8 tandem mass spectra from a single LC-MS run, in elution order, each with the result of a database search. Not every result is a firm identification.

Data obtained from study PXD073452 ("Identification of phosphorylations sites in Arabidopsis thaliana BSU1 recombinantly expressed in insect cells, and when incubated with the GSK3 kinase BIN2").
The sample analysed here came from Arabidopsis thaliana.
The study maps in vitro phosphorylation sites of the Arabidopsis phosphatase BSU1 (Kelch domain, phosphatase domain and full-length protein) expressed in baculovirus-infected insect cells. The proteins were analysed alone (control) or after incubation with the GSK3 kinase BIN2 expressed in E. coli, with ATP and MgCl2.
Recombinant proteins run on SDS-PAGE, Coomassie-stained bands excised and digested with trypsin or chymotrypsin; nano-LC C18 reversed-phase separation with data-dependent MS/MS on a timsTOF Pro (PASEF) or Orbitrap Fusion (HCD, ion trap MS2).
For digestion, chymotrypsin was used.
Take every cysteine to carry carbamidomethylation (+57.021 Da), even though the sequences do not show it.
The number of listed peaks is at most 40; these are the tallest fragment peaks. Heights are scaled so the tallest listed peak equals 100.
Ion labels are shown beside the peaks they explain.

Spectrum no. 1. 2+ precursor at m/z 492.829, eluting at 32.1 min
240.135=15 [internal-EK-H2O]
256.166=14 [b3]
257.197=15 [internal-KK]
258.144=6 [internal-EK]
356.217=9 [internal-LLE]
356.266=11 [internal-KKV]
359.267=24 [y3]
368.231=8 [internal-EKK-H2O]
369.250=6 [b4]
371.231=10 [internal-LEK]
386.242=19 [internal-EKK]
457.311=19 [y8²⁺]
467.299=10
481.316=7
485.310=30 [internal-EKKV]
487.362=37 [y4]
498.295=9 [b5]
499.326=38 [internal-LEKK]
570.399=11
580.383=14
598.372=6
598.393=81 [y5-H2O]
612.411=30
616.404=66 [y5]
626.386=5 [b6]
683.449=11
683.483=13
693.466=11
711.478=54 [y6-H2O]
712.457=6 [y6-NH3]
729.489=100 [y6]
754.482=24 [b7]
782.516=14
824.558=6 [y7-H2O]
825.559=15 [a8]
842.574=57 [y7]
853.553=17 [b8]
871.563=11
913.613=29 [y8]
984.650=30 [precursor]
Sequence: AALLEKKVL
Confidence: 0.99
Next best: none
Bond coverage: 8 of 8

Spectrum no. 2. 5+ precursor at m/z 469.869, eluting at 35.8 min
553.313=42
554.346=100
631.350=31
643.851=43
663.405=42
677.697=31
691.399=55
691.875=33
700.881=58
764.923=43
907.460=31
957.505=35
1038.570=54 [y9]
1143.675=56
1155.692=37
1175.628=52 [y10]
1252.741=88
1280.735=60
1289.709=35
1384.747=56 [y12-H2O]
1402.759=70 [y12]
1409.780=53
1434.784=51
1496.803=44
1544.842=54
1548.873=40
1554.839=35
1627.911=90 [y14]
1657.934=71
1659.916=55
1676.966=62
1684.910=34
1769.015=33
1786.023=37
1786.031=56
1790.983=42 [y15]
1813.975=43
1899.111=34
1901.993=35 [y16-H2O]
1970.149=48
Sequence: ALKIEYPKNIHLIRGNHESL
Confidence: 0.90
Next best: none
Bond coverage: 5 of 19

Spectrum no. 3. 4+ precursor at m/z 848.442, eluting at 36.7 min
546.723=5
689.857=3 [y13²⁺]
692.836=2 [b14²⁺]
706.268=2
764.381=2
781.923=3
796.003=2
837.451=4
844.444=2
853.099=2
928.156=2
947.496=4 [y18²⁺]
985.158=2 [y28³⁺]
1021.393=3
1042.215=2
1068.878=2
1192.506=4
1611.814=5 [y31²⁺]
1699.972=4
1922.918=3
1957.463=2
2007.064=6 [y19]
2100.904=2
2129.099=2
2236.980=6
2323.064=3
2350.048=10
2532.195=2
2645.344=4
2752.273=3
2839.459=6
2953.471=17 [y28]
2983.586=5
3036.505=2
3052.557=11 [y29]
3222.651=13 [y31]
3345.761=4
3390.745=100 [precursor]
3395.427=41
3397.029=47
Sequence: PAAVVDGHDQVTGHIISTTIGGKNGEPKQTISY
Confidence: 0.60
Next best: something else - 0.40

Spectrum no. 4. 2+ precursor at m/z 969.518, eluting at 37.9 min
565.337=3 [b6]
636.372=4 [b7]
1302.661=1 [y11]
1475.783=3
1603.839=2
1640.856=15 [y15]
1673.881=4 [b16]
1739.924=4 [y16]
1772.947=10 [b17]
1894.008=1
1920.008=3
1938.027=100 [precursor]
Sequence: TPVPAVAPSPRYQHTAVF
Confidence: 0.90
Next best: none
Bond coverage: 6 of 17

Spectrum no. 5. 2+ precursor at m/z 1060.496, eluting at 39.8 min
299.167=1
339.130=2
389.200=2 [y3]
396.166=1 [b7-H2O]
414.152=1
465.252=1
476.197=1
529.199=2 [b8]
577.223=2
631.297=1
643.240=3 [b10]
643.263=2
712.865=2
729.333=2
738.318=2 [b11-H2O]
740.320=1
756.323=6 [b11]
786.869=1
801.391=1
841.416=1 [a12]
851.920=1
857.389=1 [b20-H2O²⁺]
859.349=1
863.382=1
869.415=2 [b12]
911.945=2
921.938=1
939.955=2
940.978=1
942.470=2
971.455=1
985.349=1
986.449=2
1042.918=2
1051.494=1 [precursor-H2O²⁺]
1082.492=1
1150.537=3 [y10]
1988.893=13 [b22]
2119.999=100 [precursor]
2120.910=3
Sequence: GGGAGGGDGGILTANEKSTMQEL
Confidence: 0.90
Next best: none
Bond coverage: 7 of 22
From protein: Keratin, type I cytoskeletal 9 (KRT9, P35527)

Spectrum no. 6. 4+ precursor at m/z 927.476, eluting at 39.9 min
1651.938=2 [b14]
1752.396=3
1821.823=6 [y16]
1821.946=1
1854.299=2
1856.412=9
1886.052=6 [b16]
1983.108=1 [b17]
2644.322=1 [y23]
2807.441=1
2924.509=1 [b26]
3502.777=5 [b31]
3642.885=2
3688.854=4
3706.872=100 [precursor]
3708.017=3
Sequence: VIGRDM(ox)VIYPKLIHPHPPPISSSEEDYTDKAW
Confidence: 0.60
Next best: something else - 0.40

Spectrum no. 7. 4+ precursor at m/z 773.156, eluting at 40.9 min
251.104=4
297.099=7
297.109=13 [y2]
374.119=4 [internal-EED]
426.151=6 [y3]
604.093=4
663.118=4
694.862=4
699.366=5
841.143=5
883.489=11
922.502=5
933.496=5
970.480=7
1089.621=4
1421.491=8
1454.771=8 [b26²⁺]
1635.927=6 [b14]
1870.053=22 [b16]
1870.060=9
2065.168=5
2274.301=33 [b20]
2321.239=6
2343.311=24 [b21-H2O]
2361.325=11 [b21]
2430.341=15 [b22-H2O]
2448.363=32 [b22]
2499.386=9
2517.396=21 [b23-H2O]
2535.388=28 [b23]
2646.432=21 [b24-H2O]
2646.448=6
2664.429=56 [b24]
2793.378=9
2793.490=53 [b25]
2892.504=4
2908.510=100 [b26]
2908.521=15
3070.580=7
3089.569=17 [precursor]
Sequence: VIGRDMVIYPKLIHPHPPPISSSEEDY
Confidence: 0.90
Next best: none
Bond coverage: 9 of 26

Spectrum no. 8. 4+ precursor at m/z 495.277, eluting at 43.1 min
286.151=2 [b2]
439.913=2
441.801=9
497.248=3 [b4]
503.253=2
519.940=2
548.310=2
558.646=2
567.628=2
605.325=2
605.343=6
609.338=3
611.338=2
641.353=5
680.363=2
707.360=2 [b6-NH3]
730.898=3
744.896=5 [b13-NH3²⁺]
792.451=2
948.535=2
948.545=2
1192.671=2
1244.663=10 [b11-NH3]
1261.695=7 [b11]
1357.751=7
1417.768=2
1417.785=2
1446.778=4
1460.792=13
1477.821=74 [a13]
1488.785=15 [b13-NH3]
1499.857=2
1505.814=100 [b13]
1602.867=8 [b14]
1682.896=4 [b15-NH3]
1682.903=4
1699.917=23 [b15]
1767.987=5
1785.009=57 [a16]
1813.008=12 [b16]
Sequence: REPNARLPNGRPFPPLF
Confidence: 0.90
Next best: none
Bond coverage: 7 of 16